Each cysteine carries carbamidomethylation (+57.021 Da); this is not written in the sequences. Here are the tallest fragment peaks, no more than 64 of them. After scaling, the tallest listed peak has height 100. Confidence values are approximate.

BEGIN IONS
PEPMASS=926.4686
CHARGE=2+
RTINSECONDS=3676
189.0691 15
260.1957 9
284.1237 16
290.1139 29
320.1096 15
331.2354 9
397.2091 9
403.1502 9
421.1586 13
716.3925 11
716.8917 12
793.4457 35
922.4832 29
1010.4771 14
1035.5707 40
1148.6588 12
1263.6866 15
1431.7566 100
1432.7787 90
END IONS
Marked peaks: 260.1957 [y2], 331.2354 [y3], 793.4457 [y7], 922.4832 [y8], 1035.5707 [y9], 1148.6588 [y10], 1263.6866 [y11], 1431.7566 [y13], 716.3925 [y13^2+], 189.0691 [b2], 320.1096 [b3], 421.1586 [b4], 403.1502 [b4-18], 284.1237 [internal PAD], 397.2091 [internal PADI], 716.8917 [y13^2+ isotope]
Possible identities: {"MGMTPADIIEGYELALK": "very strong, 99%"}
Modified residues: none; Cleavages seen: 10 of 16; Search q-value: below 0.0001; Source protein: T-complex protein 1 subunit theta (NEZAVI_LOCUS10842, A0A9P0MSR5); Protein positions: 121-137; Protein's organism: Nezara viridula; Stretches of unproven order: M1-G2, P5-A6, G11-L14, L16-K17

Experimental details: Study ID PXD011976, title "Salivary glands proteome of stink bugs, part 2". Organism of origin: Nezara viridula. Sample details: material: salivary glands; sex and stage: mature female; extract: soluble protein extract, trypsin digest. The proteins had been digested by trypsin. MS instrument: Q Exactive Plus.